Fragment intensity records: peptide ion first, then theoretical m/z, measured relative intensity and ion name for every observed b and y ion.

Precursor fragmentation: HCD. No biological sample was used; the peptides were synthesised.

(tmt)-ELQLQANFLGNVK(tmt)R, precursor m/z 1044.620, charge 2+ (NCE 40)
175.119 (23.0) (y1+)
359.213 (100.0) (b1+)
472.297 (49.0) (b2+)
532.377 (8.0) (y2+)
588.856 (1.0) (y8++)
600.355 (96.0) (b3+)
631.445 (5.0) (y3+)
688.404 (1.0) (y10++)
713.440 (30.0) (b4+)
744.946 (1.0) (y11++)
745.488 (3.0) (y4+)
802.510 (15.0) (y5+)
808.975 (2.0) (y12++)
841.498 (28.0) (b5+)
865.517 (3.0) (y13++)
912.535 (13.0) (b6+)
915.594 (11.0) (y6+)
957.564 (3.0) (b13++)
1026.578 (14.0) (b7+)
1062.662 (9.0) (y7+)
1173.646 (9.0) (b8+)
1176.705 (16.0) (y8+)
1247.742 (24.0) (y9+)
1286.731 (5.0) (b9+)
1375.801 (18.0) (y10+)
1457.795 (3.0) (b11+)
1488.885 (15.0) (y11+)
1616.943 (8.0) (y12+)
1730.027 (9.0) (y13+)
1914.121 (4.0) (b13+)

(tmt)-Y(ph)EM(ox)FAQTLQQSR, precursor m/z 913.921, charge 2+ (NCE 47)
175.119 (100.0) (y1+)
262.151 (36.0) (y2+)
390.210 (16.0) (y3+)
473.200 (94.0) (b1+)
518.268 (17.0) (y4+)
602.242 (84.0) (b2+)
631.352 (40.0) (y5+)
732.400 (11.0) (y6+)
749.278 (16.0) (b3+)
860.458 (9.0) (y7+)
896.346 (7.0) (b4+)
931.496 (12.0) (y8+)
1078.564 (12.0) (y9+)

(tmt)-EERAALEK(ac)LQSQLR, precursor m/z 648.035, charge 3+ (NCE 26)
175.119 (67.0) (y1+)
288.203 (16.0) (y2+)
322.682 (26.0) (b3++)
358.200 (17.0) (b4++)
450.261 (20.0) (b6++)
488.255 (16.0) (b2+)
503.294 (29.0) (y4+)
514.782 (100.0) (b7++)
599.835 (42.0) (b8++)
631.352 (57.0) (y5+)
656.377 (60.0) (b9++)
720.406 (70.0) (b10++)
727.926 (21.0) (y12++)
744.436 (47.0) (y6+)
763.922 (24.0) (b11++)
792.447 (38.0) (y13++)
827.952 (36.0) (b12++)
884.494 (58.0) (b13++)
914.542 (44.0) (y7+)
1028.557 (17.0) (b7+)
1043.584 (22.0) (y8+)

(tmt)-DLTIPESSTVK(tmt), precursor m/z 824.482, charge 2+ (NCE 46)
345.197 (100.0) (b1+)
376.276 (24.0) (y1+)
458.281 (51.0) (b2+)
475.344 (8.0) (y2+)
559.329 (49.0) (b3+)
576.392 (4.0) (y3+)
663.424 (3.0) (y4+)
672.413 (7.0) (b4+)
750.456 (4.0) (y5+)
879.498 (1.0) (y6+)
976.551 (5.0) (y7+)

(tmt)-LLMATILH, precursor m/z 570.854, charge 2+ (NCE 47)
156.077 (100.0) (y1+)
269.161 (8.0) (y2+)
343.254 (40.0) (b1+)
456.338 (49.0) (b2+)
587.379 (48.0) (b3+)
658.416 (43.0) (b4+)
759.464 (20.0) (b5+)